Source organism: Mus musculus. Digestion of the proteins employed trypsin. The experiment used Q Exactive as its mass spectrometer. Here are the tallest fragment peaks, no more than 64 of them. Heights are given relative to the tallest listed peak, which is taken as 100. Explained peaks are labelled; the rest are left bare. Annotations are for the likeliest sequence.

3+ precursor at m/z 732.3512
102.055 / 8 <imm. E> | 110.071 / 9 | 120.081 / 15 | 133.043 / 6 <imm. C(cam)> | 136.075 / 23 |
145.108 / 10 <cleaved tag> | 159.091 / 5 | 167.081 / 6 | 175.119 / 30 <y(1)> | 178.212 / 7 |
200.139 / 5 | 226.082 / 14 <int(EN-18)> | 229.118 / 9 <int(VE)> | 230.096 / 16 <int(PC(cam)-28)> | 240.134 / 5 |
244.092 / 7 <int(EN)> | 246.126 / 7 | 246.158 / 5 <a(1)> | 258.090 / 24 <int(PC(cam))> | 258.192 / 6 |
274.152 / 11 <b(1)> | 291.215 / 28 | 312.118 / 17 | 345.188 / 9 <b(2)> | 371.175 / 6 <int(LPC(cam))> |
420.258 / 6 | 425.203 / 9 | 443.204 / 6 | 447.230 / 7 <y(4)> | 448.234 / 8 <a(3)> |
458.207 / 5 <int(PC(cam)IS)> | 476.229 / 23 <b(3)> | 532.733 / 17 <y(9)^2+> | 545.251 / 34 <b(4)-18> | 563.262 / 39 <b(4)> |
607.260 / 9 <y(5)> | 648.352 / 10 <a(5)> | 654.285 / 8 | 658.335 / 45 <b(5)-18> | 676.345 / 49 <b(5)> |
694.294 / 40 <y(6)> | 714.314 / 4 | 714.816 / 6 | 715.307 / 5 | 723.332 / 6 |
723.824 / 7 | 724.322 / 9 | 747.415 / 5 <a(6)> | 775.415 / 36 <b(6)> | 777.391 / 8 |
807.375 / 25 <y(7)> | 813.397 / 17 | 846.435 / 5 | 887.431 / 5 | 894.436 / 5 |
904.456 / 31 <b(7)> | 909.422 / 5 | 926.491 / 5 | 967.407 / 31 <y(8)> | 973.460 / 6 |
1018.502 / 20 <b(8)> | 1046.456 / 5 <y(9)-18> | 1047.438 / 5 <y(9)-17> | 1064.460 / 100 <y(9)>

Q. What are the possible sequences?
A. (itraq4)-EAMSLVENLPC(cam)ISC(cam)ASNR
Match confidence: 0.99

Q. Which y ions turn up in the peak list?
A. y1, y4, y5, y6, y7, y8 and y9.

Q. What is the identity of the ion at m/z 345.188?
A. m/z 345.188: b(2), the first 2 residues (EA), charge 1+.

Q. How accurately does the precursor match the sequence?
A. The error is +0.7 ppm relative to the theoretical m/z of 732.3507.